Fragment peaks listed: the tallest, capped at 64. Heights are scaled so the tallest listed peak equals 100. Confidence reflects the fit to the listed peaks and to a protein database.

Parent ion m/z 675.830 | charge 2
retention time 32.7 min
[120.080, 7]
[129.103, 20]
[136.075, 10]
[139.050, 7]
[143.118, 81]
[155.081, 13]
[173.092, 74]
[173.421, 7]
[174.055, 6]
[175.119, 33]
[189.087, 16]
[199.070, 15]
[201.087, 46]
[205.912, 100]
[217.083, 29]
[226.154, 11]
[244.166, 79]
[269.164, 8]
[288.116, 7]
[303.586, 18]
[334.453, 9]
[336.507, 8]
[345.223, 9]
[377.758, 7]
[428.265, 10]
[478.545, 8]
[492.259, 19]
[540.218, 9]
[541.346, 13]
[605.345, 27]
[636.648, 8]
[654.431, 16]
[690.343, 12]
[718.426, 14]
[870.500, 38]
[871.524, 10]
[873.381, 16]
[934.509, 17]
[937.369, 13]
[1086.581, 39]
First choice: AESESELIM(+15.99)GLR - very high
Modifications: oxidation on M9; Elemental formula: C55H95N15O22S; Theoretical neutral mass: 1349.6497 Da; Bonds covered: 8 of 11; Precursor neutral mass: 1349.645 Da; Residues the ladder does not order: A1-E2, S5-E6, G10-L11
Ion assignments: 173.092 -> a2; 175.119 -> y1; 201.087 -> b2; 288.116 -> b3; 345.223 -> y3; 492.259 -> y4; 541.346 -> y5-CH4SO; 605.345 -> y5; 654.431 -> y6-CH4SO; 718.426 -> y6; 870.500 -> y8-CH4SO; 934.509 -> y8; 1086.581 -> y10-CH4SO

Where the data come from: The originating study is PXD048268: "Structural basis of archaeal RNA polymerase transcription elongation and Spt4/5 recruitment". The sample originates from Pyrococcus furiosus. Sample conditions: material: His-tag affinity eluate from cell lysate; genotype: His-tagged rpoD (RNA polymerase subunit D); treatment: pulldown bait: His-tagged RNA polymerase; time: 12 hours growth; medium: half-strength SME with yeast extract, peptone, pyruvate; setting: 95 °C, anaerobic. Cleaved with trypsin. Spectrometer: Q Exactive HF.